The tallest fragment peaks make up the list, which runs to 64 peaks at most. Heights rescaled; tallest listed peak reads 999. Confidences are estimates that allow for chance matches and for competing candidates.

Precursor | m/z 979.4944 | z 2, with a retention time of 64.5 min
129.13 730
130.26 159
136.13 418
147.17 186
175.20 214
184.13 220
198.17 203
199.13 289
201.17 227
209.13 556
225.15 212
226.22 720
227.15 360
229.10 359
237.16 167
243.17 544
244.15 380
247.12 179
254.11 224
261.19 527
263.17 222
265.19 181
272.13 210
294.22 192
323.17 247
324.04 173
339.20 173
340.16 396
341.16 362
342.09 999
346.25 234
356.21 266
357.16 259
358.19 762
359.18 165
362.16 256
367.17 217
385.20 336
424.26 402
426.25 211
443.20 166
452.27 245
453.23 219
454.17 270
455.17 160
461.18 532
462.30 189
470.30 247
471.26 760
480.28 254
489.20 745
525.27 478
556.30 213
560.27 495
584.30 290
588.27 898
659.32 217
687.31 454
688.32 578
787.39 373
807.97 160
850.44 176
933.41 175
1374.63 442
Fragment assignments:
y1 +K 147.17
y2 +N 261.19
y3 +Y 424.26
y4 +T 525.27
y5 +Y 688.32
y6 +V 787.39
y11 1374.63
b2 +NK 243.17
b3 +D 358.19
b4 +L 471.26
b5 +L 584.30
y1-H2O 129.13
b2-H2O 225.15
b2-NH3 226.22
b3-H2O 340.16
b4-NH3 454.17
a4 443.20
a5 556.30
imm. Y 136.13
b3 M+1 359.18
Proposed peptides:
  NKDLLPEDFVVYTYNK [almost certain]
Mods: none; Molecular formula: C91H136N20O28; Backbone bonds with an ion: 10 of 15; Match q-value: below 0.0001; Protein match: Disintegrin and metalloproteinase domain-containing protein 9 (ADAM9, Q13443); Species: Homo sapiens; Neutral mass: 1956.974 Da; Order taken from the database: N1-K2, P6-V10

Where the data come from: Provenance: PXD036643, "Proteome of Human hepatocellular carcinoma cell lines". Source organism: Homo sapiens. Experimental condition: run type: fraction series; strain: HCCLM3; material: cultured cells; health: hepatocellular carcinoma; medium: DMEM with 10% fetal bovine serum; extract: whole-cell lysate tryptic peptides, high-pH reversed-phase fractionated; fraction: 4. The digesting enzyme was trypsin. Which instrument and fragmentation? Q Exactive HF and HCD. Fragment m/z values are accurate only to about 0.5.